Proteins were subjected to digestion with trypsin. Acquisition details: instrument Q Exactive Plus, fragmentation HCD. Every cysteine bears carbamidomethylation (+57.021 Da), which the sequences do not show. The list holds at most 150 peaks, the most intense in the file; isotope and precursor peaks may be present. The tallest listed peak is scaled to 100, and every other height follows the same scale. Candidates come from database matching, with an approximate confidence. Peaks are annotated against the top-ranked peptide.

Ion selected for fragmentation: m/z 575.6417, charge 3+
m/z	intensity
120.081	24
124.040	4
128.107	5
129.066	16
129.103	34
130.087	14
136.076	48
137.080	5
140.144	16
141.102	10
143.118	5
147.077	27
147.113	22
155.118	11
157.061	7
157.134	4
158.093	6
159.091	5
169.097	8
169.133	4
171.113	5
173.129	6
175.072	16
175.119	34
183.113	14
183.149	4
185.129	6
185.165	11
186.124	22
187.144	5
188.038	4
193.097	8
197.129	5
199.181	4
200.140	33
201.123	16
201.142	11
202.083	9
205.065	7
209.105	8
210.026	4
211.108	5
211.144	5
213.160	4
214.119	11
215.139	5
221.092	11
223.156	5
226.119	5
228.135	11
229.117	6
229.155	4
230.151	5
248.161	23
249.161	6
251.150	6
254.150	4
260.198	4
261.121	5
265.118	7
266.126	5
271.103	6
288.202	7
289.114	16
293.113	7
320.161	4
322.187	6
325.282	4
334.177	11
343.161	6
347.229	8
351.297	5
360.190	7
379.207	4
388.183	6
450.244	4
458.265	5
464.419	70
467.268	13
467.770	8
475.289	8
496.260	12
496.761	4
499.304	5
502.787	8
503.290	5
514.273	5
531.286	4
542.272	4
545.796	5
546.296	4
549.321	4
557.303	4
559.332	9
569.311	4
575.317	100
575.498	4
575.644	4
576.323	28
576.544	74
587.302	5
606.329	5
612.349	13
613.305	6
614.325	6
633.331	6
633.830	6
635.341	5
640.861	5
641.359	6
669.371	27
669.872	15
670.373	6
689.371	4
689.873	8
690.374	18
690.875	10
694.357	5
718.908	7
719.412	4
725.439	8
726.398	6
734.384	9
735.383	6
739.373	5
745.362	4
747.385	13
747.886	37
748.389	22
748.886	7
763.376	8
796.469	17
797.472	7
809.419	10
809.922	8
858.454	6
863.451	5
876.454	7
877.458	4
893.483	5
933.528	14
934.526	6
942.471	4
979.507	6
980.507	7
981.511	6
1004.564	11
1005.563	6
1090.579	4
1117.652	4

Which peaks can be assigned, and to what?
y(1): 147.113
y(2): 248.161
y(3): 347.229
y(4): 475.289
y(5): 612.349
y(6): 725.439
y(7): 796.469
y(8): 933.528
y(8)^2: 467.268
y(9): 1004.564
y(9)^2: 502.787
y(10): 1117.652
y(10)^2: 559.332
y(11)^2: 640.861
y(12)^2: 669.371
y(13)^2: 718.908
b(2): 175.072
b(3): 289.114
b(4): 388.183
y(1)-18: 129.103
y(1)-17: 130.087
y(2)-18: 230.151
y(4)-17: 458.265
b(2)-18: 157.061
b(3)-18: 271.103
a(2): 147.077
a(3): 261.121
a(4): 360.190
p^3: 575.644
VGY internal: 320.161
LAH internal: 322.187
GYL internal: 334.177
IHQ internal: 379.207
AIHQ internal: 450.244
imm. Y: 136.076
imm. Y 13C: 137.080
y(8)^2 13C: 467.770
y(9)^2 13C: 503.290
y(11)^2 13C: 641.359
y(12)^2 13C: 669.872
y(12)^2 13C2: 670.373
y(13)^2 13C: 719.412
y(7) 13C: 797.472
y(8) 13C: 934.526
y(9) 13C: 1005.563

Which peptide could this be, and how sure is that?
{"SSNVGYLAHAIHQVTK": 0.99}

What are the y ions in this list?
y1, y2, y3, y4, y5, y6, y7, y8, y9, y10, y11, y12 and y13.

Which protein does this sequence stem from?
Aspartate aminotransferase, mitochondrial (GOT2, P00505), residues 415 to 430.

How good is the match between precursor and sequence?
That is an error of +1.6 ppm, since the calculated m/z is 575.6408.